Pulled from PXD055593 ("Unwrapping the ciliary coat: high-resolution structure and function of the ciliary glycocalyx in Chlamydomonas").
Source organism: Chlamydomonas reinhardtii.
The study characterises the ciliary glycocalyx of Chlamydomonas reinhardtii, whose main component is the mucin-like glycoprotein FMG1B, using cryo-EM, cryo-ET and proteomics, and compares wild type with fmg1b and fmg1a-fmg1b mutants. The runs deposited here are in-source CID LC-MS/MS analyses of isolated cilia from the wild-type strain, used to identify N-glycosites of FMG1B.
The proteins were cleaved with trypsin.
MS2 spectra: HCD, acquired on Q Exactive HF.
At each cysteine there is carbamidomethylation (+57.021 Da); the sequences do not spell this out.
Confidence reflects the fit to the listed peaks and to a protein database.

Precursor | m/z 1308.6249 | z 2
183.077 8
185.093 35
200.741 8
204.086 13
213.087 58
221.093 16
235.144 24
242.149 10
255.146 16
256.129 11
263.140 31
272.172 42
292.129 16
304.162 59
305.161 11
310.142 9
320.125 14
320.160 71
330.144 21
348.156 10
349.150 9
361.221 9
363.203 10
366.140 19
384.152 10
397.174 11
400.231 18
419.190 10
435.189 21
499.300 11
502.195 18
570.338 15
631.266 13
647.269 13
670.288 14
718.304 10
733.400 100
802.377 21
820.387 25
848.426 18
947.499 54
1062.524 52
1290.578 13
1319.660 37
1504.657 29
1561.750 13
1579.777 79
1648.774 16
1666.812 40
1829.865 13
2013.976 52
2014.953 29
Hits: {"VYGAPDPSYSPYGSLDVDYAVQPR": 0.99}
Molecular formula: C119H170N28O39; Calculated monoisotopic mass: 2615.2180 Da; Precursor mass error: +6.6 ppm; Share of listed intensity explained: 69%; Bonds covered: 15 of 23; Stretches of unproven order: V1-Y2, A4-D6, P7-S8, P11-Y12, G13-L15, P23-R24
Peak labels: 733.400 y6, 1579.777 y14, 320.160 b3, 213.087 internal PD, 947.499 y8, 1062.524 y9, 2013.976 y18, 272.172 y2, 1666.812 y15, 1319.660 y12, 185.093 internal PS, 263.140 b2, 235.144 a2, 435.189 internal PSYS, 330.144 internal PSY-H2O, 400.231 y3, 848.426 y7, 292.129 internal YGA, 221.093 internal YG, 255.146 y2-NH3, 570.338 y5, 1829.865 y16, 647.269 internal PDPSYS, 397.174 internal PDPS, 499.300 y4, 348.156 internal PSY, 310.142 internal PDP